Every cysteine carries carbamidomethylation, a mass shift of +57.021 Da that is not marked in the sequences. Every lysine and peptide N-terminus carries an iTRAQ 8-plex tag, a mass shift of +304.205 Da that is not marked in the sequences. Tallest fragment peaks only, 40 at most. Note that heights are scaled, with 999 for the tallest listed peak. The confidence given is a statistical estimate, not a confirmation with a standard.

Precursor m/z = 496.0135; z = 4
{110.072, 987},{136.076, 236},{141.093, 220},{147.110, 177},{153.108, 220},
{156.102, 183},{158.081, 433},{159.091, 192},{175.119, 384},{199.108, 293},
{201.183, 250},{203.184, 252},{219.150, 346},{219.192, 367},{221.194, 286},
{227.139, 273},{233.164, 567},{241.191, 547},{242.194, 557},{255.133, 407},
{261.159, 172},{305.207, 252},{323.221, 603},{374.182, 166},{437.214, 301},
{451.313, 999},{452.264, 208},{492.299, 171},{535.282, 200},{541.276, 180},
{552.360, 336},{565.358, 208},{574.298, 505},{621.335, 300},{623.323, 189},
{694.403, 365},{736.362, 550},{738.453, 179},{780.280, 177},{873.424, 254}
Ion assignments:
y1 175.119
y4 492.299
y5 621.335
y6 736.362
y7 873.424
y7++ 437.214
b2 565.358
Imm-H 110.072
Putative IDs: {"LFVEDSIHDEFVAR": "very likely"}
Mods: only the fixed ones
Molecular formula: C83[13C]7H137N22[15N]O27
Precursor error: -0.5 ppm
Intensity explained: 23%
Cleavages seen: 6 of 13
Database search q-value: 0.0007
Species: Penaeus vannamei
Precursor neutral mass: 1980.025 Da
Stretches of unproven order: L1-F2, V3-I7, F11-A13

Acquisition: Species sampled: Penaeus vannamei. Sample conditions: material: hepatopancreas; treatment: white spot syndrome virus infection; time: 12 h post infection. Peptides were produced with trypsin as the protease. The peptides were measured on Q Exactive HF.